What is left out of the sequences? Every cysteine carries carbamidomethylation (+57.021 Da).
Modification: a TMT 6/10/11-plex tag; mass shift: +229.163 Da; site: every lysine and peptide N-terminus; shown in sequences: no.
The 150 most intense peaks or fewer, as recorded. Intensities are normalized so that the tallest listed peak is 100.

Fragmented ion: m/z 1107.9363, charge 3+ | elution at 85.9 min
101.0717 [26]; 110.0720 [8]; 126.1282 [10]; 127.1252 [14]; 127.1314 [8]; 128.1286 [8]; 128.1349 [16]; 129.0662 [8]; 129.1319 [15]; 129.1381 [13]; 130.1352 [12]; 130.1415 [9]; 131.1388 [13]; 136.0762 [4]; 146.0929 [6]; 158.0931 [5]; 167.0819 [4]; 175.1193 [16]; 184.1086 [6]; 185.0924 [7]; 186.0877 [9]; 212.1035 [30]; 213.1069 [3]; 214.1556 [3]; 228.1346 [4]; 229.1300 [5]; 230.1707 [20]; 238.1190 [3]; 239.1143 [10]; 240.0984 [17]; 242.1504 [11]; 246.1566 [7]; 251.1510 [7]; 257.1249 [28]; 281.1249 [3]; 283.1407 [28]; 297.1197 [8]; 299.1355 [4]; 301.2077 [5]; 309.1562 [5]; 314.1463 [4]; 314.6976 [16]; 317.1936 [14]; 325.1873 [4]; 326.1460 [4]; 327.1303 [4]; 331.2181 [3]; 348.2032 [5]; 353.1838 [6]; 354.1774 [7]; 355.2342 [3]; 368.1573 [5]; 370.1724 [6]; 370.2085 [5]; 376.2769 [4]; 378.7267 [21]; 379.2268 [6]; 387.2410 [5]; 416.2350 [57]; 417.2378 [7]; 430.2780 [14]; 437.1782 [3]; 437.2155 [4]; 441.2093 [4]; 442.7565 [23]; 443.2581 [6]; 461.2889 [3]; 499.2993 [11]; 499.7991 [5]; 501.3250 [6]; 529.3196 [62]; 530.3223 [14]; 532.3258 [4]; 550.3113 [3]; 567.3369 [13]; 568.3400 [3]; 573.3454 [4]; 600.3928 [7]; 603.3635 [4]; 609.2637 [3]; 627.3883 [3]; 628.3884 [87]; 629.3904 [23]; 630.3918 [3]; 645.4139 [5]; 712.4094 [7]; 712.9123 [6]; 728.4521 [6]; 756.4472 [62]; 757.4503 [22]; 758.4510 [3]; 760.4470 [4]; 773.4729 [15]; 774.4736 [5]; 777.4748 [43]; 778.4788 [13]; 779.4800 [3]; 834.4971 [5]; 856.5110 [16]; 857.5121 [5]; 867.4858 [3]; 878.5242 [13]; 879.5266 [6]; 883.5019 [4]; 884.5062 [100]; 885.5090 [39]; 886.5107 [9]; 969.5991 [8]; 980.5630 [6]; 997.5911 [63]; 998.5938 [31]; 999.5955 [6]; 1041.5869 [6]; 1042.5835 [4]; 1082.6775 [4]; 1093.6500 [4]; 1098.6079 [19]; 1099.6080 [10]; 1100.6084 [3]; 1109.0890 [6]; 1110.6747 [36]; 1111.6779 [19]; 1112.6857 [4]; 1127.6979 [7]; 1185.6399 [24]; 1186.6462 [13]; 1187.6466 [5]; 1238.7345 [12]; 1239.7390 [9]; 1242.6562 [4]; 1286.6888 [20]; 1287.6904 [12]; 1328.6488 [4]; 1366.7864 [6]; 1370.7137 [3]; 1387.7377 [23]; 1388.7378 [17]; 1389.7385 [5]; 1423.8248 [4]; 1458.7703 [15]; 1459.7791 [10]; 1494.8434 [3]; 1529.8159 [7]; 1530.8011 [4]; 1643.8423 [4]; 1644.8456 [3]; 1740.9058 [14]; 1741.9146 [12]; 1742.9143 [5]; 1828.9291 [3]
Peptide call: ADIVQQLLQQGASPNAATTSGYTPLHLAAR
Conf.: high
Monoisotopic mass: 3320.7680 Da | Error: +5.7 ppm | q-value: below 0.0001 | Protein's organism: Mus musculus | Measured neutral mass: 3320.787 Da | Stretches of unproven order: P24-L25
Ions assigned: 175.12 -> y_1+ | 246.16 -> y_2+ | 317.19 -> y_3+ | 430.28 -> y_4+ | 567.34 -> y_5+ | 777.47 -> y_7+ | 878.52 -> y_8+ | 1041.59 -> y_9+ | 1098.61 -> y_10+ | 1185.64 -> y_11+ | 1286.69 -> y_12+ | 1387.74 -> y_13+ | 1458.77 -> y_14+ | 1529.82 -> y_15+ | 1643.84 -> y_16+ | 1740.91 -> y_17+ | 301.21 -> b_1+ | 416.24 -> b_2+ | 529.32 -> b_3+ | 628.39 -> b_4+ | 756.45 -> b_5+ | 884.51 -> b_6+ | 997.59 -> b_7+ | 1110.67 -> b_8+ | 1238.73 -> b_9+ | 1366.79 -> b_10+ | 1423.82 -> b_11+ | 1494.84 -> b_12+ | 158.09 -> y_1-NH3+ | 229.13 -> y_2-NH3+ | 550.31 -> y_5-NH3+ | 760.45 -> y_7-NH3+ | 1370.71 -> y_13-NH3+ | 867.49 -> b_6-NH3+ | 980.56 -> b_7-NH3+ | 1093.65 -> b_8-NH3+ | 501.33 -> a_3+ | 600.39 -> a_4+ | 728.45 -> a_5+ | 856.51 -> a_6+ | 969.60 -> a_7+ | 1082.68 -> a_8+ | 129.07 -> GA internal | 167.08 -> SP-H2O internal | 184.11 -> PN-CO internal | 185.09 -> SP internal | 186.09 -> QG internal | 212.10 -> PN internal | 214.16 -> QL-CO internal | 228.13 -> VQ internal | 242.15 -> QL internal | 251.15 -> LH internal | 257.12 -> QQ internal | 281.12 -> SPN-H2O internal | 283.14 -> PNA internal | 299.14 -> SPN internal | 314.15 -> QQG internal | 348.20 -> PLH internal | 354.18 -> PNAA internal | 355.23 -> QLL internal | 370.17 -> ASPN internal | 370.21 -> QQL internal | 461.29 -> PLHL internal | 532.33 -> PLHLA internal | 603.36 -> PLHLAA internal | 101.07 -> Imm-Q | 110.07 -> Imm-H | 136.08 -> Imm-Y | 230.17 -> tag ion | 126.13 -> reporter ion | 127.13 -> reporter ion | 127.13 -> reporter ion | 128.13 -> reporter ion | 128.13 -> reporter ion | 129.13 -> reporter ion | 129.14 -> reporter ion | 130.14 -> reporter ion | 130.14 -> reporter ion | 131.14 -> reporter ion | 213.11 -> PN internal M+1 | 417.24 -> b_2+ M+1 | 530.32 -> b_3+ M+1 | 568.34 -> y_5+ M+1 | 629.39 -> b_4+ M+1 | 630.39 -> b_4+ M+2 | 757.45 -> b_5+ M+1 | 758.45 -> b_5+ M+2 | 778.48 -> y_7+ M+1 | 779.48 -> y_7+ M+2 | 857.51 -> a_6+ M+1 | 879.53 -> y_8+ M+1 | 885.51 -> b_6+ M+1 | 886.51 -> b_6+ M+2 | 998.59 -> b_7+ M+1 | 999.60 -> b_7+ M+2 | 1042.58 -> y_9+ M+1 | 1099.61 -> y_10+ M+1 | 1100.61 -> y_10+ M+2 | 1111.68 -> b_8+ M+1 | 1112.69 -> b_8+ M+2 | 1186.65 -> y_11+ M+1 | 1187.65 -> y_11+ M+2 | 1239.74 -> b_9+ M+1 | 1287.69 -> y_12+ M+1 | 1388.74 -> y_13+ M+1 | 1389.74 -> y_13+ M+2 | 1459.78 -> y_14+ M+1 | 1644.85 -> y_16+ M+1 | 1741.91 -> y_17+ M+1 | 1742.91 -> y_17+ M+2

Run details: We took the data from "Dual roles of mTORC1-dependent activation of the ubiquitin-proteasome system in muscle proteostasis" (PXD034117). Organism: Mus musculus. The sample: material: skeletal muscle. Protein digestion was performed with trypsin. Run on Q Exactive HF.